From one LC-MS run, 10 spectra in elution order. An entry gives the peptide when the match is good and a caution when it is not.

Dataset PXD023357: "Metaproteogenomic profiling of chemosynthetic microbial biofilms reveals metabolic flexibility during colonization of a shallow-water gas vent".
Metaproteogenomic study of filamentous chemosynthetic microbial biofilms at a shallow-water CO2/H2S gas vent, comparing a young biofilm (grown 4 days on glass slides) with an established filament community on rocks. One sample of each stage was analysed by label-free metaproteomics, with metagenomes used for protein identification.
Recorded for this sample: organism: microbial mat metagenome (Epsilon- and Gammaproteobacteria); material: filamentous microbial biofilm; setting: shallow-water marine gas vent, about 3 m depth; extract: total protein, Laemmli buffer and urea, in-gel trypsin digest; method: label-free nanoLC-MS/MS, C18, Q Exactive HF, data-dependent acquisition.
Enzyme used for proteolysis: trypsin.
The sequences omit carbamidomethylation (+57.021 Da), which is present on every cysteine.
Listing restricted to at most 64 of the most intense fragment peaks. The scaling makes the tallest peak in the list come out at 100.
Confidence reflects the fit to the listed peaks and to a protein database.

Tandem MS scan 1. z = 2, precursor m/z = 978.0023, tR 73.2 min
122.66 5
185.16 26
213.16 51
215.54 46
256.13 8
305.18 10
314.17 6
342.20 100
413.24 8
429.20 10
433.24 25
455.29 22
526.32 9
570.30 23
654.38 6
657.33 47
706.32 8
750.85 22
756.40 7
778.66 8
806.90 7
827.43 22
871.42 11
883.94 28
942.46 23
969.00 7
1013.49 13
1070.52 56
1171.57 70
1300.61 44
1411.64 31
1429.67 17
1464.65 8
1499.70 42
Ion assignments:
b3: 342.20
b2: 213.16
y7: 657.33
y16: 1499.70
y15-NH3: 1411.64
a2: 185.16
y5: 433.24
y6: 570.30
b4: 455.29
y18++: 871.42
y3: 305.18
b5: 526.32
y15-NH3++: 706.32
int VEIA: 413.24
y17++: 806.90
int EIA: 314.17
Suggested sequence: LVEIANETGADAISHGATGK with an M+1 precursor
Certainty: good, 90%

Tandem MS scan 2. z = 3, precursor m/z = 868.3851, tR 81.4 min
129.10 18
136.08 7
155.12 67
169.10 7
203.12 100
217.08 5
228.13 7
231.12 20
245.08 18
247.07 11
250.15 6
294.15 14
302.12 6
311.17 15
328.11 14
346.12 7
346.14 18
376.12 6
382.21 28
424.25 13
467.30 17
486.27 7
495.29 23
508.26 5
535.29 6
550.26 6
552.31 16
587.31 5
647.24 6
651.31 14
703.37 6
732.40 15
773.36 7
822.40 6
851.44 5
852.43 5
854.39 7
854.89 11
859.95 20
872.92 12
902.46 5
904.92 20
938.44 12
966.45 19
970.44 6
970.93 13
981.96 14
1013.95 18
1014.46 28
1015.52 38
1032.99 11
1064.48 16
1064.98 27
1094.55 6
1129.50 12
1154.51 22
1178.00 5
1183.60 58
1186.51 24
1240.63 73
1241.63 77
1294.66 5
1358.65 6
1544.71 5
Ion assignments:
a2: 203.12
y18++ M+1: 1014.46
y19++ M+1: 1064.98
y21++: 1186.51
y21-CH4SO++: 1154.51
y16++: 904.92
b2: 231.12
y9: 966.45
y18++: 1013.95
b3: 346.14
y1-H2O: 129.10
y19++: 1064.48
y6: 651.31
y2: 294.15
y18-CH4SO++: 981.96
int DET-H2O: 328.11
y17-CH4SO++: 938.44
y16-CH4SO++: 872.92
y15++ M+1: 854.89
y5-CH4SO: 486.27
y15++: 854.39
int DET: 346.12
Imm-Y: 136.08
int MDE: 376.12
y12: 1358.65
y10: 1094.55
y15-CH4SO++: 822.40
y17++: 970.44
y5: 550.26
y9-CH4SO: 902.46
y14: 1544.71
y12-CH4SO: 1294.66
y6-CH4SO: 587.31
y21-NH3++: 1178.00
Suggested sequence: VMDETSMTYGETYKSEVTGAQM(+15.99)K with an M+1 precursor
Certainty: firm, 99%

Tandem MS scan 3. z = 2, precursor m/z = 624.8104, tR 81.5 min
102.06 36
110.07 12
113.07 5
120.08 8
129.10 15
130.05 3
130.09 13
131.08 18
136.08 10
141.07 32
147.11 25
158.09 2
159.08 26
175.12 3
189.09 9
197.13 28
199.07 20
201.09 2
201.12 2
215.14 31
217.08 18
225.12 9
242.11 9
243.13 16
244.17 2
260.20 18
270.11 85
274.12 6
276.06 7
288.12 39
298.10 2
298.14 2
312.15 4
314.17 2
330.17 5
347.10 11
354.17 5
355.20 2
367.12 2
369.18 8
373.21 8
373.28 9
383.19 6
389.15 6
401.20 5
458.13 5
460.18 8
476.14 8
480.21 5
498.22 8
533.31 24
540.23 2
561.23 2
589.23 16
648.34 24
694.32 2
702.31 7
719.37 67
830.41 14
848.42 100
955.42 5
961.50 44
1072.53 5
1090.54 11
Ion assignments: -
Suggested sequence: no reliable match

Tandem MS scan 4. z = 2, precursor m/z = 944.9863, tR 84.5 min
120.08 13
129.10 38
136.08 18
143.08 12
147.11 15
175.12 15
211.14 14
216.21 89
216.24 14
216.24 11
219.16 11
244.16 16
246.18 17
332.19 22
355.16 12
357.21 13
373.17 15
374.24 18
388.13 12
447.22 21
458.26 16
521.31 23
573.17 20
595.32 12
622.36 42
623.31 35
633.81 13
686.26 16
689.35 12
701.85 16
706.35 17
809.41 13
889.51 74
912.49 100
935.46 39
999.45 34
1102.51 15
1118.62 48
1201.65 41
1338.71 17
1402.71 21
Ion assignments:
p-CH4SO++: 912.49
y8: 889.51
y10: 1118.62
y5: 622.36
y11-CH4SO: 1201.65
y1-H2O: 129.10
b6: 623.31
b9: 999.45
y4: 521.31
y12: 1402.71
y3: 374.24
y2: 246.18
b7-CH4SO: 706.35
y12-CH4SO: 1338.71
y12++: 701.85
y1: 147.11
b4: 373.17
Imm-F: 120.08
b12++: 633.81
y3-NH3: 357.21
b2: 143.08
b4-H2O: 355.16
a6: 595.32
Suggested sequence: AAETLHM(+15.99)TQPAVTFQVK with an M+1 precursor
Certainty: firm, 99%

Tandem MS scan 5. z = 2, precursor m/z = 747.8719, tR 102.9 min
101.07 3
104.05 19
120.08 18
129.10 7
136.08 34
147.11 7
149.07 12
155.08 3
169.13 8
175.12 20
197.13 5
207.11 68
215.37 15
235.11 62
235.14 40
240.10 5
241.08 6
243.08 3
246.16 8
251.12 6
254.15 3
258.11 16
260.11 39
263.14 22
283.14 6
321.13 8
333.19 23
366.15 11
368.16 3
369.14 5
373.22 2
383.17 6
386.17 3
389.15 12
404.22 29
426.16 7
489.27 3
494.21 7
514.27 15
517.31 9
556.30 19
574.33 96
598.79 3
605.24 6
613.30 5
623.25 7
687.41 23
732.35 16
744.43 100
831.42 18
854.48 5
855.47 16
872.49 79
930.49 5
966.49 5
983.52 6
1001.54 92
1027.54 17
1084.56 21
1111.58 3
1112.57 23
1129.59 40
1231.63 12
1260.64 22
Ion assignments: -
Suggested sequence: not identified

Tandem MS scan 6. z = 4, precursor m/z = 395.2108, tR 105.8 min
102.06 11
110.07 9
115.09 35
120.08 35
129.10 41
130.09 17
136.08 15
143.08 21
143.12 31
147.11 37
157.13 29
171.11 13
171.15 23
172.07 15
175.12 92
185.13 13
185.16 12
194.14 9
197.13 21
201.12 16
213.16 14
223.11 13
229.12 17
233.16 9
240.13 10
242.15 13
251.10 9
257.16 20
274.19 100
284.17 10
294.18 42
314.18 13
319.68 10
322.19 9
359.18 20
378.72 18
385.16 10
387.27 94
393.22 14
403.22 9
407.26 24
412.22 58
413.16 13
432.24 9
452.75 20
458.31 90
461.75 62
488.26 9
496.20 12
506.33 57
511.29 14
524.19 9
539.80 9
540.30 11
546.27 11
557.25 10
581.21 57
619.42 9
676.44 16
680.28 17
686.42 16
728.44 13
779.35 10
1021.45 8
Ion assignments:
y2: 274.19
y3: 387.27
y1: 175.12
y4: 458.31
b6: 581.21
a2: 115.09
b2: 143.08
y2-NH3: 257.16
b7: 680.28
int GGG: 172.07
b3: 242.15
y8: 728.44
a5: 496.20
Imm-E: 102.06
b8: 779.35
b5: 524.19
y3++: 194.14
b12: 1021.45
Suggested sequence: AAVEEGVVAGGGVALVR with an aluminium ion in place of three protons (+23.958 Da) (unlocalised)
Certainty: good, 90%

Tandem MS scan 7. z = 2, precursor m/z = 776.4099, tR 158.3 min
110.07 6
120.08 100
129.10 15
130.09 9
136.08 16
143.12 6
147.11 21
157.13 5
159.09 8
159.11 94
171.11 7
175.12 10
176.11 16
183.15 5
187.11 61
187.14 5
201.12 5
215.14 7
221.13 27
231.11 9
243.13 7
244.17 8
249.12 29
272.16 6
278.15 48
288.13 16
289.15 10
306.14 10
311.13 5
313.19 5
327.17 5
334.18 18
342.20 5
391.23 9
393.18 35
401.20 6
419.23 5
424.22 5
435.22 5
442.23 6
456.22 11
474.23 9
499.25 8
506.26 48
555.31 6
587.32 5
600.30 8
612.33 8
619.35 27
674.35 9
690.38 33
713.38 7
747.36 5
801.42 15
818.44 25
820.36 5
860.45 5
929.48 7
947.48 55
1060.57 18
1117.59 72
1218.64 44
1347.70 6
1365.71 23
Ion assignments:
Imm-F: 120.08
a2: 159.11
y10: 1117.59
b2: 187.11
y8: 947.48
y4: 506.26
y2: 278.15
y11: 1218.64
y3: 393.18
y6: 690.38
int FT: 249.12
y5: 619.35
int FT-CO: 221.13
y7: 818.44
y12: 1365.71
y1: 147.11
b3: 334.18
y9: 1060.57
int FTG-H2O: 288.13
y1-H2O: 129.10
y7-NH3: 801.42
int FTG: 306.14
b5-H2O: 474.23
y1-NH3: 130.09
int FT-H2O: 231.11
y12-H2O++: 674.35
int LE: 243.13
y8-H2O: 929.48
int GL: 171.11
int LE-CO: 215.14
int LEQA: 442.23
int TGL: 272.16
int GL-CO: 143.12
y12-H2O: 1347.70
int TGLE: 401.20
b6-H2O: 587.32
b4: 435.22
int FTGL: 419.23
int QAI: 313.19
int ILD: 342.20
Suggested sequence: SVFTGLEQAILDMK
Certainty: good, 90%

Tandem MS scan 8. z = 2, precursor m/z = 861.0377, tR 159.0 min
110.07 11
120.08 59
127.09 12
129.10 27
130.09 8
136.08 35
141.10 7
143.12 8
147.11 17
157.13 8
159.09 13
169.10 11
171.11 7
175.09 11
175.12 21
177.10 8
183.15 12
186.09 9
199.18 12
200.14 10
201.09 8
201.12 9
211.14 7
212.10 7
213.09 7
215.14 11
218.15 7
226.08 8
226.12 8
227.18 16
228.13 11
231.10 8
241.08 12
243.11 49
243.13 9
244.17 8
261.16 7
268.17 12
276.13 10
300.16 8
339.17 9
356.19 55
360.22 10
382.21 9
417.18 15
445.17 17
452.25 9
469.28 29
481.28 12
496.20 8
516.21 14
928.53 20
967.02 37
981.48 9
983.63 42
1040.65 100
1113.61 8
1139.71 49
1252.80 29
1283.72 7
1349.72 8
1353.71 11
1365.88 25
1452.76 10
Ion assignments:
y10: 1040.65
b3: 356.19
y11: 1139.71
b2: 243.11
y9: 983.63
b4: 469.28
y12: 1252.80
y13: 1365.88
y1: 175.12
b4-NH3: 452.25
b3-NH3: 339.17
b2-NH3: 226.08
int PTT: 300.16
Suggested sequence: NQILLVGPTTLLIGLR
Certainty: good, 90%

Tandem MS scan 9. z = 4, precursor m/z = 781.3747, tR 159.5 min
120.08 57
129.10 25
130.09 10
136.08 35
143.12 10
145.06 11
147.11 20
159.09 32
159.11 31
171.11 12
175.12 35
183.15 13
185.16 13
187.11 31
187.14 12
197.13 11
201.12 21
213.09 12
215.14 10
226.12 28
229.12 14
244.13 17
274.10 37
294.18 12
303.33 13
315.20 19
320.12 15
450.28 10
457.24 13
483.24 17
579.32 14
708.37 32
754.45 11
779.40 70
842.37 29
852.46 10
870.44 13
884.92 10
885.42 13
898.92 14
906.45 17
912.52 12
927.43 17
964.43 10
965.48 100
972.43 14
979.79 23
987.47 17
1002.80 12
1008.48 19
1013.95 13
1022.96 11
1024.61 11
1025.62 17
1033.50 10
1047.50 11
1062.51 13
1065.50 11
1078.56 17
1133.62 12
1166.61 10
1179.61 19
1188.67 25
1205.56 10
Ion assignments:
y7: 965.48
y6: 779.40
Imm-F: 120.08
y1: 175.12
Imm-W: 159.09
y5: 708.37
a2: 159.11
b2: 187.11
b3-H2O: 226.12
int LS: 201.12
y9: 1179.61
y28+++: 1008.48
b3: 244.13
y7++: 483.24
y25+++: 927.43
y8: 1078.56
y4: 579.32
b10-H2O: 870.44
int TL-CO: 187.14
int TL-H2O: 197.13
int SG: 145.06
int TL: 215.14
y3: 450.28
Suggested sequence: VSGVSGNLSSVGSDTLANLM(+15.99)TLWAEEFKR with a calcium ion in place of two protons (+37.947 Da) (unlocalised)
Certainty: tentative, 40%
Alternatives: other (tentative, 60%)

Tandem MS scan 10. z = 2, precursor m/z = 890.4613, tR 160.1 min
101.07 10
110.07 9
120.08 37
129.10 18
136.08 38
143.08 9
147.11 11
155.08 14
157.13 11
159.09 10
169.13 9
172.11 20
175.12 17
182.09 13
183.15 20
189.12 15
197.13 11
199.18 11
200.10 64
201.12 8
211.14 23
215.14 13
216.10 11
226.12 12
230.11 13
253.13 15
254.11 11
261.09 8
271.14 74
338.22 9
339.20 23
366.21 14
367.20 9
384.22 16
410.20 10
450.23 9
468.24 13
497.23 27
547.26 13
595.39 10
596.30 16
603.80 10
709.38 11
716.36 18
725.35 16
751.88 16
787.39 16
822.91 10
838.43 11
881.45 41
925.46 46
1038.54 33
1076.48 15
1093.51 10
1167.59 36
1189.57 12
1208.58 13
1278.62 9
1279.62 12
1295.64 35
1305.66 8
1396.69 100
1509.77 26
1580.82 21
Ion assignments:
y14: 1396.69
b3: 271.14
b2: 200.10
y10: 925.46
p-H2O++: 881.45
y12: 1167.59
y13: 1295.64
y11: 1038.54
y15: 1509.77
y16: 1580.82
a2: 172.11
b4: 384.22
b6-NH3: 596.30
b7-NH3: 725.35
b3-H2O: 253.13
y2: 189.12
b10-NH3: 1076.48
b4-H2O: 366.21
b5-NH3: 468.24
int TQ: 230.11
b2-H2O: 182.09
int IT: 215.14
b11-NH3: 1189.57
y13-NH3 M+1: 1279.62
y9: 838.43
b3-NH3: 254.11
int SGA: 216.10
int IT-H2O: 197.13
b10: 1093.51
a1: 101.07
y13-NH3: 1278.62
b4-NH3: 367.20
int AA: 143.08
b12: 1305.66
int IS: 201.12
Suggested sequence: QAAITQEISEIVSGAAAV + a sodium ion in place of a proton (+21.982 Da) (site open)
Certainty: good, 90%